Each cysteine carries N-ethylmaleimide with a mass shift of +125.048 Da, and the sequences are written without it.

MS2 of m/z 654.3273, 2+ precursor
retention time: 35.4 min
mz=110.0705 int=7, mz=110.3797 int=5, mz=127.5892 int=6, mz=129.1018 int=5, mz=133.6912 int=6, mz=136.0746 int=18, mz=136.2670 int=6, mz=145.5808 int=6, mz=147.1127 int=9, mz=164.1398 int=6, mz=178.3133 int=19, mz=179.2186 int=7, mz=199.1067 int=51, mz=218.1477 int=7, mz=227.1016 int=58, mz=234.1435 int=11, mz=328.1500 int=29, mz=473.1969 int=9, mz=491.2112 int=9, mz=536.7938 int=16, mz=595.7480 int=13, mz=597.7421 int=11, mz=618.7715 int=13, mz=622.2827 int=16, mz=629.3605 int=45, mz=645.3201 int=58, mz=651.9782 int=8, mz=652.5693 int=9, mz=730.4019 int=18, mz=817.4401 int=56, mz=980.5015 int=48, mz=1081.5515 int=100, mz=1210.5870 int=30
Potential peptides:
  PETYSTPNLASK - 0.99
Elemental formula: C57H90N14O21
Precursor error: -0.3 ppm
Bonds covered: 8 of 11
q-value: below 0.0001
Precursor neutral mass: 1306.640 Da
Peptide ends: one end was not made by the enzyme
Order taken from the database: P7-A10
Peak annotations: y1-H2O = 129.1018, imm Y = 136.0746, y1 = 147.1127, a2 = 199.1067, b2 = 227.1016, y2 = 234.1435, b3 = 328.1500, b4-H2O = 473.1969, b4 = 491.2112, y6 = 629.3605, precursor-H2O++ = 645.3201, y7 = 730.4019, y8 = 817.4401, y9 = 980.5015, y10 = 1081.5515, y11 = 1210.5870

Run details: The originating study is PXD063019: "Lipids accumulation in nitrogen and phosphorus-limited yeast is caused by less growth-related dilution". The study's record names Yarrowia lipolytica and Rhodotorula toruloides. Sample conditions: strain: IFO0880; material: cells; method: label-free data-dependent acquisition, Orbitrap Fusion Lumos. The protease here was trypsin. Method used for fragmentation: HCD.